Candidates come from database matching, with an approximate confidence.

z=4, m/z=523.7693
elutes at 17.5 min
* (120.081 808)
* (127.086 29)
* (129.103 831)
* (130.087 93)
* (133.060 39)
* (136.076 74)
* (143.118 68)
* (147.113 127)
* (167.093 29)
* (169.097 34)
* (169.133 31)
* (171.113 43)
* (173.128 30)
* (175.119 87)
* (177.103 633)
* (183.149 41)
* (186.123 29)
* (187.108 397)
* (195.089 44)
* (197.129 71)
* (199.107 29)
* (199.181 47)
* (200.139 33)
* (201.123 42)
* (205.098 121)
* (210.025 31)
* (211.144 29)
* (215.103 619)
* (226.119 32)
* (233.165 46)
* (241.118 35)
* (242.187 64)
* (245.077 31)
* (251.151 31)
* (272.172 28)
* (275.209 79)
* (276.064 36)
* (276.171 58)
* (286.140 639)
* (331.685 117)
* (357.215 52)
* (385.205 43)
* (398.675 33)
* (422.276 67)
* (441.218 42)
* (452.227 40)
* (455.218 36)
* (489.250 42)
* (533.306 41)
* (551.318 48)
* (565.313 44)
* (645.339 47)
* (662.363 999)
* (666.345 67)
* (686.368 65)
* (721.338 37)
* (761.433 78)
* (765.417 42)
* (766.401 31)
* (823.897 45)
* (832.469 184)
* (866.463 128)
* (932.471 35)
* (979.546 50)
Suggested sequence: GFLKDC(cam)PTGHLTVDEFKK
Conf.: 99%
Lower-ranked matches: -
Formula: C94H146N24O28S
Share of listed intensity explained: 42%
Bonds covered: 11 of 17
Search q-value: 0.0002
Source protein: Hippocalcin-like protein 1 (HPCAL1, P37235)
Protein positions: 33-50
Organism: Homo sapiens
Neutral mass: 2091.048 Da
Residues the ladder does not order: G1-F2, L3-K4, D5-C6, P7-H10
Labelled peaks:
| m/z | ion |
|---|---|
| 147.11 | y1 |
| 275.21 | y2 |
| 422.28 | y3 |
| 551.32 | y4 |
| 666.35 | y5 |
| 765.42 | y6 |
| 866.46 | y7 |
| 979.55 | y8 |
| 686.37 | y12^2 |
| 823.90 | y14^2 |
| 205.10 | b2 |
| 721.34 | b6 |
| 129.10 | y1-18 |
| 130.09 | y1-17 |
| 533.31 | y4-18 |
| 177.10 | a2 |
| 357.22 | internal-LKD |
| 120.08 | immonium F |

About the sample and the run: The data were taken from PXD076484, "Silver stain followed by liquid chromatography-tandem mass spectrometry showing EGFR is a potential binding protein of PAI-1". Organism: Homo sapiens. Experimental condition: strain: Panc-1; material: pancreatic ductal adenocarcinoma cells; treatment: pull-down with bait Flag-PAI-1; extract: anti-Flag immunoprecipitate. Protease used: trypsin. The peptide ions were fragmented by HCD; the mass spectrometer was Q Exactive Plus.